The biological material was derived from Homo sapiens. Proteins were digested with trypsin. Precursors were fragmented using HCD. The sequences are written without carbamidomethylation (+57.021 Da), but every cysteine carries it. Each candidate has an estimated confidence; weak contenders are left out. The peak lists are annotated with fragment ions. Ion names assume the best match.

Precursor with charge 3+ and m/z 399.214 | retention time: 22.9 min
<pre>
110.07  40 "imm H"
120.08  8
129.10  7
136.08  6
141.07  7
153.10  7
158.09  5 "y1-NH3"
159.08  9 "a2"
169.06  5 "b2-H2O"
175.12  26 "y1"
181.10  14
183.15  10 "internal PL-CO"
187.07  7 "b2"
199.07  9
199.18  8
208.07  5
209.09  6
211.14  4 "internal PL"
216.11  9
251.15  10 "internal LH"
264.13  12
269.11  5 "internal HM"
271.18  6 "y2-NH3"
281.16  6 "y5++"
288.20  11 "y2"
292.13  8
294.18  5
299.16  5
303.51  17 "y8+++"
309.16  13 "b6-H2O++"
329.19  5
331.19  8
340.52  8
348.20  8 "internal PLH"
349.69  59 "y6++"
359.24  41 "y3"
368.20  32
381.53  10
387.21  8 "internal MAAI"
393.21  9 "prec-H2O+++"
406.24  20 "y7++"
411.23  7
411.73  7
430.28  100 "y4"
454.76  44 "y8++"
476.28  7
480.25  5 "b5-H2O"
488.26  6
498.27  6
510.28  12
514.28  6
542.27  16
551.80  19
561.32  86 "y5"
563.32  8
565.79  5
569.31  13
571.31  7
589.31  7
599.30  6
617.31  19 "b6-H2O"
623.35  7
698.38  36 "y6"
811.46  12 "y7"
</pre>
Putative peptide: GETPLHMAAIR
Match probability: 98%
Chemical formula: C51H86N16O15S
Calculated monoisotopic mass: 1194.6179 Da
Explained intensity: 66%
Backbone bonds with an ion: 9 of 10
Taxon: Homo sapiens